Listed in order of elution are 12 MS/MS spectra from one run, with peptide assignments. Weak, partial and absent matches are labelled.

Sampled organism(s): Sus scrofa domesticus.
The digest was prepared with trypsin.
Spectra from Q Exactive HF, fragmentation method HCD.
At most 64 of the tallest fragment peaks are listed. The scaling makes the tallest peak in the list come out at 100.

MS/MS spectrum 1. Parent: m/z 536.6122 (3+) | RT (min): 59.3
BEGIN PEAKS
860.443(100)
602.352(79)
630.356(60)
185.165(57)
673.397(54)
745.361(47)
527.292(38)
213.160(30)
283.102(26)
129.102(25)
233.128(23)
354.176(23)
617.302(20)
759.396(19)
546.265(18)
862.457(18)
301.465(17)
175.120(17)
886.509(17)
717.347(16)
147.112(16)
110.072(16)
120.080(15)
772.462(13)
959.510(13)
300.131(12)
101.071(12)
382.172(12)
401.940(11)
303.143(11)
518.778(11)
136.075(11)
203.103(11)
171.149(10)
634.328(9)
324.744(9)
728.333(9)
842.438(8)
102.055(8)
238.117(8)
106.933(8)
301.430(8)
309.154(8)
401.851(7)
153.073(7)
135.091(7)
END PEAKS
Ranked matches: {"YRPEAQPYPSASLK with an M+1 precursor": "90%"}
Observed mass: 1606.815 Da (M+1 peak)
Ions assigned:
- 101.07: Q immonium
- 102.06: E immonium
- 129.10: y1-H2O
- 136.08: Y immonium
- 147.11: y1
- 303.14: b2-NH3
- 309.15: b5²⁺
- 546.27: b4
- 602.35: y6
- 617.30: b5
- 728.33: b6-NH3
- 745.36: b6
- 862.46: y8

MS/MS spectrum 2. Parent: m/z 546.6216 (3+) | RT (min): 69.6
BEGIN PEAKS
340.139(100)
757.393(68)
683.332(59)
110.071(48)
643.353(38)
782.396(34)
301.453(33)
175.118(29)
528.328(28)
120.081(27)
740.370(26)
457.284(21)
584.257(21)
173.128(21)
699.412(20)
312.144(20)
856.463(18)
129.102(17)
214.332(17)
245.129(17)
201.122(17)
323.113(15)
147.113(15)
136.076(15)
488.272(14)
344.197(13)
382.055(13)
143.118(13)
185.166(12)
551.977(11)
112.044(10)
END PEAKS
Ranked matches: {"HW(ox)PFVVVNDAGRPK": "45%", "H(ox)WPFVVVNDAGRPK": "30%"}
Observed mass: 1636.843 Da
Ions assigned (best match):
- 110.07: H immonium
- 120.08: F immonium
- 129.10: y1-H2O
- 147.11: y1
- 245.13: int PF
- 312.14: a2
- 340.14: b2
- 344.20: int PFV
- 457.28: y4
- 528.33: y5
- 584.26: b4
- 643.35: y6
- 683.33: b5
- 740.37: y7-NH3
- 757.39: y7
- 782.40: b6
- 856.46: y8

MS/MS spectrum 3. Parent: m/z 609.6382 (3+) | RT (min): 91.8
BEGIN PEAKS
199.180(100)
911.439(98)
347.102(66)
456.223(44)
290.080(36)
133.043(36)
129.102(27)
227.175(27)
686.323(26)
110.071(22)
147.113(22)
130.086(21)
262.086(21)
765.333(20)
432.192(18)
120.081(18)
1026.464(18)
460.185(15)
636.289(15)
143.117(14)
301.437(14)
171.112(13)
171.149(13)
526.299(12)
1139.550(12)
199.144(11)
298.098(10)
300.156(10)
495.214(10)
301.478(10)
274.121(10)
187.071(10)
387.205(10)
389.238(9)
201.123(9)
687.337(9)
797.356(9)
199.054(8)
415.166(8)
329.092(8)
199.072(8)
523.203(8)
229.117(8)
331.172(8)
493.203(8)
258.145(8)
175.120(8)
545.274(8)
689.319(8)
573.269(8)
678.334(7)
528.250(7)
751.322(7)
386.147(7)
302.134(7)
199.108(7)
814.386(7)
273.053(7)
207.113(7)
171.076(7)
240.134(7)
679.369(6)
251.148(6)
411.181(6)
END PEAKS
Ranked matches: {"LLC(cam)EGLLDPQC(cam)HLEK with an M+2 precursor": "99%"}
Observed mass: 1825.893 Da (M+2 peak)
Ions assigned:
- 110.07: H immonium
- 129.10: y1-H2O
- 130.09: y1-NH3
- 133.04: C(cam) immonium
- 143.12: int GL-CO
- 147.11: y1
- 171.11: int GL
- 187.07: int EG
- 199.18: a2
- 201.12: int LD-CO
- 227.18: b2
- 229.12: int LD
- 251.15: int HL
- 258.15: y2-H2O
- 262.09: int C(cam)E-CO
- 274.12: int LC(cam)
- 290.08: int C(cam)E
- 298.10: int C(cam)H
- 300.16: int EGL
- 329.09: int C(cam)EG-H2O
- 347.10: int C(cam)EG
- 386.15: int PQC(cam)
- 387.21: b3
- 389.24: y3
- 411.18: int C(cam)HL
- 456.22: y7²⁺
- 460.19: int LC(cam)EG
- 523.20: int PQC(cam)H
- 526.30: y4
- 545.27: a5
- 573.27: b5
- 636.29: int PQC(cam)HL
- 686.32: y5
- 765.33: int PQC(cam)HLE
- 797.36: y6-NH3
- 814.39: y6
- 911.44: y7
- 1026.46: y8
- 1139.55: y9

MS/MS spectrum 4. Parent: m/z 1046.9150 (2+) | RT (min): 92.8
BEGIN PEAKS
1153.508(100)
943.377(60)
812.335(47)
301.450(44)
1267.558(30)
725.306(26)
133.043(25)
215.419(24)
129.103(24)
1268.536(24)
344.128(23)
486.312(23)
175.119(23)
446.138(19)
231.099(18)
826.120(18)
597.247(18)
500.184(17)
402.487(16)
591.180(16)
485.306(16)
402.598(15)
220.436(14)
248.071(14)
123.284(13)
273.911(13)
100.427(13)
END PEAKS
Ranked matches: {"ETMC(cam)SSENPIMSQC(cam)FDR with an M+1 precursor": "98%"}
Observed mass: 2091.815 Da (M+1 peak)
Ions assigned:
- 133.04: C(cam) immonium
- 175.12: y1
- 231.10: b2
- 248.07: int C(cam)S
- 344.13: b3-H2O
- 597.25: y4
- 725.31: y5
- 812.34: y6
- 943.38: y7
- 1153.51: y9
- 1267.56: y10

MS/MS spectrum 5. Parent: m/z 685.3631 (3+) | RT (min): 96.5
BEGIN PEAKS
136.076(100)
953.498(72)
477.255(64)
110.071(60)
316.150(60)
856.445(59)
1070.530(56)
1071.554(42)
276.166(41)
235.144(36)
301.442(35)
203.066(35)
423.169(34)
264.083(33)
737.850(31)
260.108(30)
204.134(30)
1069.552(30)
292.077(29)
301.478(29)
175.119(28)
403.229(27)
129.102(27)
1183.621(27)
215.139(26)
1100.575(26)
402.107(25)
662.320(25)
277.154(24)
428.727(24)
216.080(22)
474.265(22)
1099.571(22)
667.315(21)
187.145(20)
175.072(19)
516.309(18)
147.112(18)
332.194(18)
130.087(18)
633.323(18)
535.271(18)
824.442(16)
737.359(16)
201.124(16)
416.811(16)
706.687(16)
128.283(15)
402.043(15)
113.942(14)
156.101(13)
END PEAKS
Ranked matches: {"TLLDRDAATAAPPQDLLDR with an M+2 precursor": "90%"}
Observed mass: 2053.067 Da (M+2 peak)
Ions assigned:
- 175.12: y1
- 187.15: a2
- 215.14: b2
- 403.23: y3
- 428.73: b8²⁺
- 477.26: y8²⁺
- 516.31: y4
- 856.45: b8
- 953.50: y8
- 1099.57: b11
- 1100.58: b11 isotope

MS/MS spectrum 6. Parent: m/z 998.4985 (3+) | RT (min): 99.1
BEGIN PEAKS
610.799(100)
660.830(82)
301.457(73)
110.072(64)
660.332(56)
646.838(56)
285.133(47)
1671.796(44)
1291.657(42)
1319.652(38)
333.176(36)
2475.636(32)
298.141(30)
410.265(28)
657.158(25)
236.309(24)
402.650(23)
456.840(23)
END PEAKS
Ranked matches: {"HFSQRPGAPGANVPEAATEQALEEAVDAK with an M+3 precursor": "60%"}
Observed mass: 2992.474 Da (M+3 peak)
Ions assigned:
- 110.07: H immonium
- 285.13: b2
- 298.14: int PEA
- 333.18: y3
- 610.80: b12²⁺
- 660.33: b13²⁺
- 660.83: b13²⁺ isotope
- 1291.66: a13
- 1319.65: b13
- 1671.80: y16

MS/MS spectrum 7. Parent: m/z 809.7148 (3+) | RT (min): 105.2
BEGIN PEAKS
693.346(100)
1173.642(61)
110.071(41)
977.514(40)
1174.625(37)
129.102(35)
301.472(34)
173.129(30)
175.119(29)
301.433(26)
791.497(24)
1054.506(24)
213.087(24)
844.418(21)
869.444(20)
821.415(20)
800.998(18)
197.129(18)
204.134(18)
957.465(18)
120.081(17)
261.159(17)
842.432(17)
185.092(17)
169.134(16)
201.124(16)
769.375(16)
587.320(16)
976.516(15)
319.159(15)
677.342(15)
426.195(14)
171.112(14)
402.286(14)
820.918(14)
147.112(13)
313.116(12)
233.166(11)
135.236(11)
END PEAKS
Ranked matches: {"DSPDPSWAALPPHPDEGALPAER with an M+2 precursor": "90%"}
Observed mass: 2426.123 Da (M+2 peak)
Ions assigned:
- 110.07: H immonium
- 175.12: y1
- 693.35: y13²⁺
- 820.92: y16²⁺
- 821.42: y16²⁺ isotope
- 842.43: y8
- 957.47: y9
- 1054.51: y10

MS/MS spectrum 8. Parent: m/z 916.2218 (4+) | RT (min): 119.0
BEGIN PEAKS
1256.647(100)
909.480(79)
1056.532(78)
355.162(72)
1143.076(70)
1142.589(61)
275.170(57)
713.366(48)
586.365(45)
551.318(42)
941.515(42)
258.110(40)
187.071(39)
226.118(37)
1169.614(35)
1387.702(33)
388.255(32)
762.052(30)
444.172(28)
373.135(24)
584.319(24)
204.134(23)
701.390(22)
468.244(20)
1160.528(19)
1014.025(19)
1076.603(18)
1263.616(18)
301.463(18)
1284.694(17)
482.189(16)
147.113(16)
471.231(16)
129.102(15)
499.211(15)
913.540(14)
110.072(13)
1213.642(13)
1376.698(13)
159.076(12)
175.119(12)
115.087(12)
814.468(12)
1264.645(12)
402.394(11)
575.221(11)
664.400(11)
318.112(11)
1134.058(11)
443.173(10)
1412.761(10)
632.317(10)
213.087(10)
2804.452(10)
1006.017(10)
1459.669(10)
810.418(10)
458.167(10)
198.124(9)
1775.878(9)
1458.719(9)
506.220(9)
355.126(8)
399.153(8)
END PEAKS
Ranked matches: {"SFVHLEPVPQELPC(cam)GQTQTVQAHYVLN(deam)GQILR with an M+2 precursor": "90%"}
Observed mass: 3660.858 Da (M+2 peak)
Ions assigned:
- 110.07: H immonium
- 175.12: y1
- 355.16: int PQE
- 468.24: int PQEL
- 471.23: b4
- 584.32: b5
- 586.37: y5
- 632.32: b11²⁺
- 701.39: y6
- 713.37: b6
- 762.05: y20³⁺
- 810.42: b7
- 814.47: y7
- 909.48: b8
- 913.54: y8
- 1014.03: y18²⁺
- 1076.60: y9
- 1134.06: y20-NH3²⁺
- 1142.59: y20²⁺
- 1213.64: y10
- 1263.62: b11
- 1284.69: y11
- 1376.70: b12
- 1412.76: y12

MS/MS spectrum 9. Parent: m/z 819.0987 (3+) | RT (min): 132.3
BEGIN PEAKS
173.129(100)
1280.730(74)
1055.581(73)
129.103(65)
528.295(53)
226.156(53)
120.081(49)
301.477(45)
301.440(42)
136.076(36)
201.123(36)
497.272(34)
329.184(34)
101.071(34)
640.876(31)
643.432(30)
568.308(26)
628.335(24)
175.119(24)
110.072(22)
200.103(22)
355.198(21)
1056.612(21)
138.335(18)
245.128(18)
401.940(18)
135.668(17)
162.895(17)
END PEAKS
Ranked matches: {"SIQAAFFFFDPKPAEDKINLR with an M+1 precursor": "90%"}
Observed mass: 2454.274 Da (M+1 peak)
Ions assigned:
- 101.07: Q immonium
- 120.08: F immonium
- 173.13: a2
- 175.12: y1
- 200.10: int QA
- 201.12: b2
- 226.16: int PK
- 329.18: b3
- 528.30: y9²⁺
- 640.88: y11²⁺
- 643.43: y5
- 1055.58: y9
- 1280.73: y11

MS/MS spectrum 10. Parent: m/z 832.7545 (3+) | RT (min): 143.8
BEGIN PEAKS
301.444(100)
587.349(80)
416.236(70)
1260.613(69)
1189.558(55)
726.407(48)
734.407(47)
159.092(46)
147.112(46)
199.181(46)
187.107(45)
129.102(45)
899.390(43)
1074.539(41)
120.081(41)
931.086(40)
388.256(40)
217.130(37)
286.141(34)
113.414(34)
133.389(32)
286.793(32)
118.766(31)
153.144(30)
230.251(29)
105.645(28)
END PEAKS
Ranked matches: {"VSNGAGTM(ox)TVSLVADENPFAQGALK with an M+3 precursor": "80%", "VSN(deam)GAGTM(ox)TVSLVADENPFAQGALK with an M+2 precursor": "10%"}
Observed mass: 2495.242 Da (M+3 peak)
Ions assigned (best match):
- 120.08: F immonium
- 129.10: y1-H2O
- 147.11: y1
- 187.11: b2
- 388.26: y4
- 416.24: y8²⁺
- 587.35: y6
- 734.41: y7
- 1074.54: y10
- 1189.56: y11
- 1260.61: y12

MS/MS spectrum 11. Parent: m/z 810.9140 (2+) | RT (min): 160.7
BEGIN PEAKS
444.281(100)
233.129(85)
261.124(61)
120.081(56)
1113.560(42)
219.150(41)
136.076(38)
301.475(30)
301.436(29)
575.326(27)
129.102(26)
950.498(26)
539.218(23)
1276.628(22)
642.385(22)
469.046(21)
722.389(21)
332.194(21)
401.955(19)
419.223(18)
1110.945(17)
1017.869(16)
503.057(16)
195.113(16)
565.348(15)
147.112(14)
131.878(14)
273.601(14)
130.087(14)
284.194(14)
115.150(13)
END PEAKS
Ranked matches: {"FVPYYDLFMPSLK with an M+1 precursor": "75%", "FVPYYDIFMPSLK with an M+1 precursor": "25%"}
Observed mass: 1619.813 Da (M+1 peak)
Ions assigned (best match):
- 120.08: F immonium
- 129.10: y1-H2O
- 130.09: y1-NH3
- 136.08: Y immonium
- 147.11: y1
- 219.15: a2
- 233.13: int PY-CO
- 261.12: int PY
- 444.28: y4
- 575.33: y5
- 722.39: y6
- 950.50: y8
- 1113.56: y9
- 1276.63: y10

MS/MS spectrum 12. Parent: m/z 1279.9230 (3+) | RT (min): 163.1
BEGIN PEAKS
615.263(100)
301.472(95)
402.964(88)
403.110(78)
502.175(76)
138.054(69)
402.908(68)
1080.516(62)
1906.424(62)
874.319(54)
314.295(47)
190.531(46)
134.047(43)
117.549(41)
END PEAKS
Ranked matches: {"DGDDVIIIGVFNSESDPAYQQYQDAANSLREDYK with an M+2 precursor": "55%", "DGDDVIIIGVFN(deam)SESDPAYQQYQDAANSLREDYK with an M+1 precursor": "5%"}
Observed mass: 3836.747 Da (M+2 peak)
Ions assigned (best match):
- 403.11: b4
- 502.18: b5
- 615.26: b6
- 1080.52: y18²⁺